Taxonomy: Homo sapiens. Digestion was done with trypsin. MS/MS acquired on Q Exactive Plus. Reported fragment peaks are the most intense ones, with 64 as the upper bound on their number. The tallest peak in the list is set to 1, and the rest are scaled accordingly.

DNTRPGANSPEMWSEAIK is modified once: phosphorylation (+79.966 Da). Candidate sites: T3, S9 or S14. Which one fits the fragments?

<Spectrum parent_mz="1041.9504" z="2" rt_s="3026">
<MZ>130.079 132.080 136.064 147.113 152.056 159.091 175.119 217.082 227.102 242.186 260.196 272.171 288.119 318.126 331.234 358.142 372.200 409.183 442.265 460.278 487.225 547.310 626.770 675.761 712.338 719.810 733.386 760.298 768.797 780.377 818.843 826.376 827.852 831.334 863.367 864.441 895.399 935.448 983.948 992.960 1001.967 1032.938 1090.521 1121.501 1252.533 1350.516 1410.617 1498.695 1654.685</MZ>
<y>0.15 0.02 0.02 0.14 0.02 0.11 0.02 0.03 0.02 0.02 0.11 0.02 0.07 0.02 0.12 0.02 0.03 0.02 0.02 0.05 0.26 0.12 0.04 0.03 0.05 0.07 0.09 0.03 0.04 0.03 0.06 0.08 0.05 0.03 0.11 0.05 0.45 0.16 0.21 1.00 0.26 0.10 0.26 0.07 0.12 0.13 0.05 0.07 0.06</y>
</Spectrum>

Judged by y(5) at 547.310, y(9) at 1090.521 and b(12) at 1350.516, the fit is to S9 and not to S14. Fits S9, not T3: b(4) at 487.225, b(7) at 712.338 and b(8) at 826.376. The modification is located at S9, i.e. DNTRPGANS[Phospho]PEMWSEAIK.

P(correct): 99%
Fragment assignments:
  992.96 precursor-H3PO4++
  895.40 b(9)-H3PO4
  487.23 b(4)
  1090.52 y(9)
  935.45 y(17)-H3PO4++
  147.11 y(1)
  1350.52 b(12)
  547.31 y(5)
  331.23 y(3)
  1252.53 b(12)-H3PO4
  159.09 imm. W
  863.37 b(16)-H3PO4++
  260.20 y(2)
  1032.94 precursor-H2O++
  733.39 y(6)
  826.38 b(8)
  719.81 b(13)-H3PO4++
  1498.70 y(14)-H3PO4
  288.12 internal-SEA
  1121.50 b(11)-H3PO4
  1654.69 b(15)-H3PO4
  460.28 y(4)
  712.34 b(7)
  827.85 b(15)-H3PO4++
  768.80 b(13)++
  626.77 b(12)-H3PO4++
  217.08 internal-SE
  372.20 internal-NTR
  675.76 b(12)++
  760.30 internal-PEMWSE
  442.27 y(4)-H2O
  358.14 internal-PEM
  242.19 y(2)-H2O
  227.10 internal-PE
  318.13 internal-MW